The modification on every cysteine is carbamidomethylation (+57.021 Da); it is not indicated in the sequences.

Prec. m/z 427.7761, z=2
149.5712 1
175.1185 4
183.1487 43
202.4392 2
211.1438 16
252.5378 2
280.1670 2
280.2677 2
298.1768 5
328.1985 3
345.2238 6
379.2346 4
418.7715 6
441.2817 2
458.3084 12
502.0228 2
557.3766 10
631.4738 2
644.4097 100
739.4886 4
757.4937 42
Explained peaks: 175.1185 y1 +R | 345.2238 y3 +GI | 458.3084 y4 +I | 557.3766 y5 +V | 644.4097 y6 +S | 757.4937 y7 +L | 211.1438 b2 +PL | 298.1768 b3 +S | 328.1985 y3-NH3 | 441.2817 y4-NH3 | 739.4886 y7-H2O | 280.1670 b3-H2O | 379.2346 b4-H2O | 183.1487 a2 | 418.7715 precursor-H2O++
Top candidate: PLSVIGIR
Probability: 0.99
Mods: none; Calculated mass: 853.5385 Da; Precursor mass error: -1.0 ppm; Backbone bonds with an ion: 6 of 7; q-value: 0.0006; Source protein: Bifunctional protein PyrR (pyrR, A0A0D8FSU6); Order taken from the database: G6-I7

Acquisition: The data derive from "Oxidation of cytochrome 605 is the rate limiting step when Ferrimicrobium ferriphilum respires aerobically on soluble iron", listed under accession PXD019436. The sample derives from Ferrimicrobium acidiphilum DSM 19497. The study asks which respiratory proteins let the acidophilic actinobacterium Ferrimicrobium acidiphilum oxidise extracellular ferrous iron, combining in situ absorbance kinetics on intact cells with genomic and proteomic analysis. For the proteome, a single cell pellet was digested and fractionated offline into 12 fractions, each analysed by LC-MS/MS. The peptides come from proteins digested with trypsin. Data were collected with HCD fragmentation on Orbitrap Fusion.